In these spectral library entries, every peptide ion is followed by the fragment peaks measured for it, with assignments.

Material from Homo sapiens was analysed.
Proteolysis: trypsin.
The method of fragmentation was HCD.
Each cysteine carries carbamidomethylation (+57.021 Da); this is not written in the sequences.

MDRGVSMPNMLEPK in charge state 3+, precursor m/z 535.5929
(129.103 | 14.3) (y_1-H2O);(136.076 | 12.2);(147.113 | 10.6) (y_1);(212.104 | 41.4) (PN internal);(226.156 | 15.4) (y_2-H2O)
(244.167 | 100.0) (y_2);(266.140 | 8.8);(342.171 | 10.7);(342.665 | 11.0);(343.144 | 25.2) (MPN internal)
(351.175 | 36.0);(355.199 | 28.9) (y_3-H2O);(373.210 | 9.9) (y_3);(375.178 | 12.8) (a_3);(406.205 | 16.3) (y_7-NH3^2)
(411.207 | 10.2);(414.720 | 71.4) (y_7^2);(456.229 | 10.2) (PNML internal);(486.294 | 20.8) (y_4);(506.229 | 9.1)
(531.271 | 12.6) (a_5);(559.269 | 12.5) (b_5);(568.247 | 9.0);(585.273 | 36.0) (PNMLE internal);(617.336 | 31.7) (y_5)
(618.317 | 19.2);(628.289 | 40.0) (b_6-H2O);(642.359 | 12.7);(646.300 | 89.5) (b_6);(731.379 | 48.7) (y_6)
(745.408 | 11.0);(749.345 | 69.0) (a_7);(773.401 | 13.5);(774.404 | 13.5);(777.341 | 96.4) (b_7)
(811.404 | 17.2) (y_7-NH3);(828.432 | 94.6) (y_7);(856.321 | 16.6);(957.367 | 10.7);(988.437 | 13.9) (b_9)
Estimated confidence: confident, 99%